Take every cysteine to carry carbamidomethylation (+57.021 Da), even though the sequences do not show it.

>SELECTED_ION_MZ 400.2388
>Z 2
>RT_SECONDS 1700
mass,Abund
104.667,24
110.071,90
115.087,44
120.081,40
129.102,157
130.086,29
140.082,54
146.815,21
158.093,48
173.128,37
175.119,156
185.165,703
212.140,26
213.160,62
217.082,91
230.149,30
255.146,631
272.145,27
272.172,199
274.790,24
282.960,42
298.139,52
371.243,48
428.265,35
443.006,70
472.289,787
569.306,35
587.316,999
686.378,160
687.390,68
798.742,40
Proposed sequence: LVDTVPR
Conf.: 99%
Alternative assignments: none close
Theoretical neutral mass: 798.4600 Da | Mass error: +3.9 ppm | Cleavages seen: 6 of 6 | Protein match: Uncharacterized protein (HMPREF9195_01868, A0AA87NLK1) | Position in protein: 177-183
Fragment assignments:
158.09: y1-NH3
175.12: y1
185.17: a2
213.16: b2
217.08: internal-DT
255.15: y2-NH3
272.17: y2
371.24: y3
472.29: y4
569.31: y5-H2O
587.32: y5
686.38: y6

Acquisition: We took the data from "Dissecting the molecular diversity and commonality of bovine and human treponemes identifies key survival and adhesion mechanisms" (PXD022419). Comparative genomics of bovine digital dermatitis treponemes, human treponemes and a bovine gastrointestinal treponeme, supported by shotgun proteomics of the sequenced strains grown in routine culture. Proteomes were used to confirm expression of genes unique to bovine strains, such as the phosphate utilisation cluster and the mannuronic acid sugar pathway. Experimental condition: material: cell pellet. Digestion: trypsin. Mass spectrometer used: Q Exactive.